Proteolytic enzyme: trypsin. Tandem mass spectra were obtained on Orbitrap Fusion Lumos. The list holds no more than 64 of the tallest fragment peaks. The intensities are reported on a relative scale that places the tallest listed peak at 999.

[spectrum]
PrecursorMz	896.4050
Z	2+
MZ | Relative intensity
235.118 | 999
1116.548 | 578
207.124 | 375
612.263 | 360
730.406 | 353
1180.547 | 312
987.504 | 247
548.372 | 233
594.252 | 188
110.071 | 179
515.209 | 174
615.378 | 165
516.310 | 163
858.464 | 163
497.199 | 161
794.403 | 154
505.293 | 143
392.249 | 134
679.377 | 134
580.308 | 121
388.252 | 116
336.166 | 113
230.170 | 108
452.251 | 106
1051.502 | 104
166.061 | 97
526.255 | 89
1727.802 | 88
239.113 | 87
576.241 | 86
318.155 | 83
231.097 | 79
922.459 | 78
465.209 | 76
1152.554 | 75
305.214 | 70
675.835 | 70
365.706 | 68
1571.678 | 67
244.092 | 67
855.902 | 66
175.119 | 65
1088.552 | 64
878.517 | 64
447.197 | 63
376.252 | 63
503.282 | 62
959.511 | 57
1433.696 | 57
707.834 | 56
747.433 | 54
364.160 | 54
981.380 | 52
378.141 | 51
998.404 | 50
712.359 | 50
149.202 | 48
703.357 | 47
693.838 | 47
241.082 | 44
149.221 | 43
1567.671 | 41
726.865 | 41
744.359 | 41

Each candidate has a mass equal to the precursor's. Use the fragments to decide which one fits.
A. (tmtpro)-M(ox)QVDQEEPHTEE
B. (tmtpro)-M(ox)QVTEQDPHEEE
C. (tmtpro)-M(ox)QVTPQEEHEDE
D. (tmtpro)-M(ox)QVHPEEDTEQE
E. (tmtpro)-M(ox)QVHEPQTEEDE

The answer is A, (tmtpro)-M(ox)QVDQEEPHTEE.

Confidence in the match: 99%
What each peak is:
immonium H 110.071
intact tag 305.214
int(PHT-H2O) 318.155
int(PHT) 336.166
int(EPH) 364.160
b1 452.251
int(EPHT) 465.209
y4-H2O 497.199
y4 515.209
b2-CH4SO 516.310
b2 580.308
y5-H2O 594.252
y5 612.263
b3-CH4SO 615.378
b3 679.377
b9^2 707.834
b4-CH4SO 730.406
b4 794.403
b5-CH4SO 858.464
b5 922.459
y8-NH3 981.380
b6-CH4SO 987.504
y8 998.404
b6 1051.502
b7-CH4SO 1116.548
a7 1152.554
b7 1180.547